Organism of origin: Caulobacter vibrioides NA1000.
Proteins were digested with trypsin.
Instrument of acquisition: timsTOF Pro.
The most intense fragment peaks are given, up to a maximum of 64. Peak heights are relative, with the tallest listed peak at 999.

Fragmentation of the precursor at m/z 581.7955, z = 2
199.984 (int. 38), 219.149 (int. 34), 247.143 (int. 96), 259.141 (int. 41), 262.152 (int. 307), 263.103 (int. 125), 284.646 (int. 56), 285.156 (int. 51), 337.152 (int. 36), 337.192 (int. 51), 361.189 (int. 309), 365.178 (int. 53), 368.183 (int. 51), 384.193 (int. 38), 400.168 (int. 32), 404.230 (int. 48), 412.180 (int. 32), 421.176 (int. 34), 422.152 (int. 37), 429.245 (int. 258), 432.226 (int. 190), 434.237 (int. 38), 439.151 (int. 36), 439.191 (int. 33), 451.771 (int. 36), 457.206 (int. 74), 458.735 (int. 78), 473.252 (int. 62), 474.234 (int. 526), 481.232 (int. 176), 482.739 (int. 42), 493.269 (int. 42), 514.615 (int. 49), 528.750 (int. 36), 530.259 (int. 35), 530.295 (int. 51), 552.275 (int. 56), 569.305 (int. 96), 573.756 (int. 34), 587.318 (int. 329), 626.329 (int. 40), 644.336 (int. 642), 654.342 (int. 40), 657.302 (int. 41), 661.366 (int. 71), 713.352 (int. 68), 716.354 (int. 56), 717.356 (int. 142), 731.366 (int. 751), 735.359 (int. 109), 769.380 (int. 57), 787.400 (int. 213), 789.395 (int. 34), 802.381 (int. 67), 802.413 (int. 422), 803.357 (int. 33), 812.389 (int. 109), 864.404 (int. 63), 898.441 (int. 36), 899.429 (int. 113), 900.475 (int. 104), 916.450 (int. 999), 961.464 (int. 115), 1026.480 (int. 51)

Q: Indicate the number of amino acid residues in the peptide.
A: A total of 11 residues.

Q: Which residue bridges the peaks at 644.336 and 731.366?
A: For a gap of 87.030, the match is serine (S), with residue mass 87.032.

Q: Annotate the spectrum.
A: a2 (219.149), b2 (247.143), y2 (262.152), y5-H2O²⁺ (285.156), b3 (361.189), a4 (404.230), b4 (432.226), y4-NH3 (457.206), y9²⁺ (458.735), y4 (474.234), y5-H2O (569.305), y5 (587.318), y6-H2O (626.329), y6 (644.336), y7-H2O (713.352), y7 (731.366), b8-NH3 (769.380), y8 (802.413), y9-H2O (898.441), y9-NH3 (899.429), y9 (916.450)

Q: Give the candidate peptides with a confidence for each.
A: FVNASGLPDSR (confidence 0.99)

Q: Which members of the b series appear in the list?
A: b2, b3 and b4.

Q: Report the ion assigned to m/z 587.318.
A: The signal at m/z 587.318 is annotated y5: the last 5 residues (LPDSR), charge 1+.

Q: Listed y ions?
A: y2, y4, y5, y6, y7, y8 and y9.